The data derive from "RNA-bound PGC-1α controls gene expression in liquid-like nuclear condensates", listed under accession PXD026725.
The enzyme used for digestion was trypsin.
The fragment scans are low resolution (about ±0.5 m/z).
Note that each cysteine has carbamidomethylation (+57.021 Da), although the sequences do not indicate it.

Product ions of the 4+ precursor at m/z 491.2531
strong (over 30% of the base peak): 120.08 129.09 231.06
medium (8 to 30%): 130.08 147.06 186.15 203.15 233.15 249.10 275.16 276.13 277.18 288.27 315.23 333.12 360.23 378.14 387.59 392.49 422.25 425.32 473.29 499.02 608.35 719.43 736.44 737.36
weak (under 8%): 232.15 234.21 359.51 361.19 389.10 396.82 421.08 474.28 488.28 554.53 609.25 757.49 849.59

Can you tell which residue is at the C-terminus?
Lysine [K].

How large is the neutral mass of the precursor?
It is 1960.983 Da, since (m/z − 1.00728) × 4 gives that value.

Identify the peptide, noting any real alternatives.
GKFQDNFEFIQWFKK
Reliability: 99%

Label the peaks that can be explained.
- 120.08: immonium F
- 129.09: y1-H2O
- 147.06: y1
- 186.15: b2
- 231.06: b4(2+)
- 275.16: y2
- 315.23: b3-H2O
- 333.12: b3 or y7(3+)
- 422.25: y3
- 425.32: y6(2+) or y9(3+)
- 499.02: y7(2+)
- 554.53: y8-H2O(2+)
- 608.35: y4
- 609.25: y4+i
- 719.43: y5-NH3
- 736.44: y5
- 849.59: y6

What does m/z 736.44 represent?
The ion observed at m/z 736.44 is y5. It represents the last 5 residues (QWFKK), charge 1+.

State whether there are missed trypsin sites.
Missed cleavage count: 2; located after K2 and K14.